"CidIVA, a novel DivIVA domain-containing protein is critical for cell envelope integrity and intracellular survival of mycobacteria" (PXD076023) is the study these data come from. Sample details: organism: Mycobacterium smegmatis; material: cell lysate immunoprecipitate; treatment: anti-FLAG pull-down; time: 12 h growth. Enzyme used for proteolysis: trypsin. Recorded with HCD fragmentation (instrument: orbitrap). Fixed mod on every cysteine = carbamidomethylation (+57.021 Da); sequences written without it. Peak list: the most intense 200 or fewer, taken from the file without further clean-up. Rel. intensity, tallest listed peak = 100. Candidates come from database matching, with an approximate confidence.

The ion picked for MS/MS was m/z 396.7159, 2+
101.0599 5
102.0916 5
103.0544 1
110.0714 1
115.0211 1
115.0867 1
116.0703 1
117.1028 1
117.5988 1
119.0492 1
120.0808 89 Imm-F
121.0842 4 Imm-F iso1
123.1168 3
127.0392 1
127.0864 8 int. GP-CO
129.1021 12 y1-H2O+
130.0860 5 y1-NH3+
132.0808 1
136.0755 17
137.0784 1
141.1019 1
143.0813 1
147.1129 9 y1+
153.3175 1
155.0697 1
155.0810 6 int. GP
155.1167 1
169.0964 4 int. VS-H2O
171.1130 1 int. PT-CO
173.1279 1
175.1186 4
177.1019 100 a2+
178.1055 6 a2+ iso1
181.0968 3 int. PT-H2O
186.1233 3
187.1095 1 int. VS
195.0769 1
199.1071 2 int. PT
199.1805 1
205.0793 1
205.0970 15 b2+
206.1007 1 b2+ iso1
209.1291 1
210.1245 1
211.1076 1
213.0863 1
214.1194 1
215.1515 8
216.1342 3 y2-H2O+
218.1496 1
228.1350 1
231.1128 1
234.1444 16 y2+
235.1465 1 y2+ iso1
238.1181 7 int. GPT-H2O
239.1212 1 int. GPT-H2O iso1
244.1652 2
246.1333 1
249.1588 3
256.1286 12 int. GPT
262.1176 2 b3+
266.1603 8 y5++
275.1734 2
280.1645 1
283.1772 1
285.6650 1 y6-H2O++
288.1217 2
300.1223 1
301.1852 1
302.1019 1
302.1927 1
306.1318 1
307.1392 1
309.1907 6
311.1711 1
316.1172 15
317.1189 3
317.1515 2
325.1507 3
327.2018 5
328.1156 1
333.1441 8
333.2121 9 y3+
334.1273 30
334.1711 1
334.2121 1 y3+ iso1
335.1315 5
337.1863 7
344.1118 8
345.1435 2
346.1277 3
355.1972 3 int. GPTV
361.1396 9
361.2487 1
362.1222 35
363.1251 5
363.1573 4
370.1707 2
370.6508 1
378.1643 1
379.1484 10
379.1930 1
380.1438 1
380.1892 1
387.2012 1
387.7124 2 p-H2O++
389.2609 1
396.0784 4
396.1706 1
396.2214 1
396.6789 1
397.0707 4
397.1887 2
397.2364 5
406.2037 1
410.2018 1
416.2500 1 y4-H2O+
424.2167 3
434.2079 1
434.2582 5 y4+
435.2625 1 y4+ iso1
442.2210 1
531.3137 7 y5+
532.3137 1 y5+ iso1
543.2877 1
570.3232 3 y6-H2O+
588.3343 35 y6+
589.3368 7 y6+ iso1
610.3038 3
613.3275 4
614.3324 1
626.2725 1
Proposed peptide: GFGPTVSK [0.99]
Modified residues: none | Error: -0.6 ppm | Share of listed intensity explained: 58% | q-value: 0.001 | Residues whose order the peaks leave open: G1-F2